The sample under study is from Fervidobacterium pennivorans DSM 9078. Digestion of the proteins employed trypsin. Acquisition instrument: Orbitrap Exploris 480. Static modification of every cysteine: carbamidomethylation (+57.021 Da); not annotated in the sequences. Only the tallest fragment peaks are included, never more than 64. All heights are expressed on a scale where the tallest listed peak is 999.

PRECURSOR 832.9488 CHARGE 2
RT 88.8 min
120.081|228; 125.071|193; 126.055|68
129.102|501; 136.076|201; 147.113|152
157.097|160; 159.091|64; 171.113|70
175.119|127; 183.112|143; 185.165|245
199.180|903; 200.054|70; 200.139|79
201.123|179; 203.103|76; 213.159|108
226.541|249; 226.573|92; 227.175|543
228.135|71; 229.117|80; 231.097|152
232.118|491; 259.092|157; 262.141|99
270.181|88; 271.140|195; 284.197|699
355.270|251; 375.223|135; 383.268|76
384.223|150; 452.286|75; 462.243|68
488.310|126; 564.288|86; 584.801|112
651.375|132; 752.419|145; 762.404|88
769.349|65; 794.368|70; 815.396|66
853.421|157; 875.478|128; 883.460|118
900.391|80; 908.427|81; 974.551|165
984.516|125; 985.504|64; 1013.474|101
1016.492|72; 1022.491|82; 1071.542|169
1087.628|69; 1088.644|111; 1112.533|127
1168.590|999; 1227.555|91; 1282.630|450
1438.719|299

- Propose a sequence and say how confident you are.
  IIGVNPSTMTYLLDK, probability 0.99

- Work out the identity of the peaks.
  129.102,y1-H2O
136.076,immonium Y
147.113,y1
157.097,int(GV)
171.113,int(IG)
199.180,a2
201.123,int(LD-CO)
227.175,b2
229.117,int(LD)
262.141,y2
270.181,int(IGV)
271.140,int(GVN)
284.197,b3
355.270,a4
375.223,y3
383.268,b4
384.223,int(IGVN)
488.310,y4
584.801,y10++
651.375,y5
752.419,y6
883.460,y7
984.516,y8
1071.542,y9
1168.590,y10
1282.630,y11
1438.719,y13

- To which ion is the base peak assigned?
  The peak at m/z 1168.590 is y10: the last 10 residues (PSTMTYLLDK), charge 1+.

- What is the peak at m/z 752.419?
  m/z 752.419 is labelled y6, which refers to the last 6 residues (TYLLDK), charge 1+.

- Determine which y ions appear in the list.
  y1, y2, y3, y4, y5, y6, y7, y8, y9, y10, y11 and y13.